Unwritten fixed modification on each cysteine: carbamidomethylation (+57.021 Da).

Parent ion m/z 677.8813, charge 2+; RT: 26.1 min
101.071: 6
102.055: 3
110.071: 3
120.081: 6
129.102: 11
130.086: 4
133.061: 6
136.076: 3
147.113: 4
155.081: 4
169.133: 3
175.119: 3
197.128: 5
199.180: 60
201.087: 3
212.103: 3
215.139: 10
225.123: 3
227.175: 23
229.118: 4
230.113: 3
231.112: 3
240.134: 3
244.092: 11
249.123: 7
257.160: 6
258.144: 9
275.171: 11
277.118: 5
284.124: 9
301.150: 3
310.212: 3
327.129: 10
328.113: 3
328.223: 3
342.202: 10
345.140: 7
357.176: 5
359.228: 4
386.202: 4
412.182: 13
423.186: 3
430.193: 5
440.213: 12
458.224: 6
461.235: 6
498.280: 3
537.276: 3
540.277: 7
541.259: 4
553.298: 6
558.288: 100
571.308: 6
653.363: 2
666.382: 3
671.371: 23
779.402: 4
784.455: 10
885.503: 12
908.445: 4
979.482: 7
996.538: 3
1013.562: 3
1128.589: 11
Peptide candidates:
1) LLDQTLLPGEQK (99%)
Calculated monoisotopic mass: 1353.7504 Da; Explained intensity: 83%; Bond coverage: 9 of 11; Observed mass: 1353.748 Da
Annotated peaks: y5 = 558.29 | a2 = 199.18 | y6 = 671.37 | b2 = 227.18 | PGEQ internal = 412.18 | y8 = 885.50 | y10 = 1128.59 | y2 = 275.17 | DQ internal = 244.09 | y1-18 = 129.10 | DQT-18 internal = 327.13 | y7 = 784.46 | TL internal = 215.14 | b3 = 342.20 | PGE internal = 284.12 | y2-17 = 258.14 | DQT internal = 345.14 | y5-18 = 540.28 | LDQT internal = 458.22 | y4 = 461.24 | b5-18 = 553.30 | immonium Q = 101.07 | b5 = 571.31 | y2-18 = 257.16 | TL-18 internal = 197.13 | LDQ internal = 357.18 | y1 = 147.11 | y1-17 = 130.09 | y3-18 = 386.20 | LD internal = 229.12 | PG internal = 155.08 | y5-17 = 541.26 | y9 = 1013.56 | y9-17 = 996.54 | QT internal = 230.11 | TLL-18 internal = 310.21 | TLL internal = 328.22 | QT-18 internal = 212.10 | b6-18 = 666.38 | immonium E = 102.06 | y9-18^2 = 498.28 | y6-18 = 653.36
Probably co-isolated: EFVAELEYQAR, charge 2, m/z 677.84; its peaks: y1 = 175.12 | b2 = 277.12 | y4 = 537.28 | y6 = 779.40 | y7 = 908.45 | y8 = 979.48

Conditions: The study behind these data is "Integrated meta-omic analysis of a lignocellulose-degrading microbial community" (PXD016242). Sample conditions: organism: SEM1b microbial consortium (Ruminiclostridium thermocellum, Coprothermobacter proteolyticus, Methanothermobacter thermautotrophicus and others); material: cells from culture; medium: spruce cellulose medium; time: 13 h. The peptides come from proteins digested with trypsin. Setup: Q Exactive, HCD.